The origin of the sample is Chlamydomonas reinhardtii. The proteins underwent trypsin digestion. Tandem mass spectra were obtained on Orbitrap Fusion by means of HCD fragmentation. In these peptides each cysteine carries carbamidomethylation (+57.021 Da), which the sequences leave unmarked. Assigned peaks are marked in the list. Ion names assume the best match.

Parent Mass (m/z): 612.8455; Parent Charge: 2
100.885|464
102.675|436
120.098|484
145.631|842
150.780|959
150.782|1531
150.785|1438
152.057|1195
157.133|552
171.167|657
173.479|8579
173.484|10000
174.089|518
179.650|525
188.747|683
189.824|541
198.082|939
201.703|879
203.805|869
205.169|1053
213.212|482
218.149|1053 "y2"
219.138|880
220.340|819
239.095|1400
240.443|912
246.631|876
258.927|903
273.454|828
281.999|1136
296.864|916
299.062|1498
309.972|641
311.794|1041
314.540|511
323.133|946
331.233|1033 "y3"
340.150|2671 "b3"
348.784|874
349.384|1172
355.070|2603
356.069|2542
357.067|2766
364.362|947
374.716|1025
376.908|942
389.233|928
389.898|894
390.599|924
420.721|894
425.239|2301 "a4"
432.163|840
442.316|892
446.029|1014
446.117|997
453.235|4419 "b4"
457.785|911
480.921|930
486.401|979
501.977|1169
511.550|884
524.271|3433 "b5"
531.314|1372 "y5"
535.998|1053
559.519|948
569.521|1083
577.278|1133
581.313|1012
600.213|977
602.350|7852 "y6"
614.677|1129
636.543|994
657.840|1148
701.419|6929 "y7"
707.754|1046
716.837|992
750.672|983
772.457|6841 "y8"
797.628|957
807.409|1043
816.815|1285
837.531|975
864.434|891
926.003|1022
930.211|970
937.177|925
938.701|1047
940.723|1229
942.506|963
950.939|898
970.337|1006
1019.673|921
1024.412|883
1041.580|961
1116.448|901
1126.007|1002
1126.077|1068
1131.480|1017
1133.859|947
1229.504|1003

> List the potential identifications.
[-17.0265]-QEVLAVAAELAK (almost certain, 99%)